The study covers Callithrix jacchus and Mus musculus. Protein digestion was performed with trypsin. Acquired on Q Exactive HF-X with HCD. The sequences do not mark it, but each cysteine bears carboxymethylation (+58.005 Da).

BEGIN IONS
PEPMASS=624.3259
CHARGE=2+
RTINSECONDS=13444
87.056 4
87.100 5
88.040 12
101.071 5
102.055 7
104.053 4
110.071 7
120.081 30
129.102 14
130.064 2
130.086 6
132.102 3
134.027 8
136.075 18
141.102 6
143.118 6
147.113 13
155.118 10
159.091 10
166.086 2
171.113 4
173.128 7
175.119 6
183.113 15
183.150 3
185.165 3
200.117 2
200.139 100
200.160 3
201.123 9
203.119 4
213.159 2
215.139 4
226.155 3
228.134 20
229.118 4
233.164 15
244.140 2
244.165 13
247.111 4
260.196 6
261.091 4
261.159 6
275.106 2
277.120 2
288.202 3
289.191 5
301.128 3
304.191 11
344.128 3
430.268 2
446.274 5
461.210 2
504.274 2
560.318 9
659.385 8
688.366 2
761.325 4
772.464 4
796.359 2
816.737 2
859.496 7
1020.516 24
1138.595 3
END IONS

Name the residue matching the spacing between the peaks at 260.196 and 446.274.
The gap amounts to 186.078; the matching residue is tryptophan (W) at residue mass 186.079.

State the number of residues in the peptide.
Residue count: 10.

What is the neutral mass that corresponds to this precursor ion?
1246.637 Da, i.e. (m/z − 1.00728) × 2.

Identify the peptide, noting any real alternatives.
NICSLVNWLK (prob. 99%)

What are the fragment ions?
- a1, 87.056
- y1-H2O, 129.102
- y1-NH3, 130.086
- y1, 147.113
- imm W, 159.091
- internal-SL-CO, 173.128
- internal-SL-H2O, 183.113
- internal-LV-CO, 185.165
- a2, 200.139
- internal-SL, 201.123
- internal-LV, 213.159
- b2, 228.134
- internal-IC-CO, 247.111
- y2, 260.196
- internal-IC, 275.106
- internal-NW, 301.128
- y3, 446.274
- y4, 560.318
- y5, 659.385
- y6, 772.464
- y7, 859.496
- y8, 1020.516

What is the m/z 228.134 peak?
m/z 228.134 = b2; the first 2 residues (NI), charge 1+.

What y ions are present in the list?
y1, y2, y3, y4, y5, y6, y7 and y8.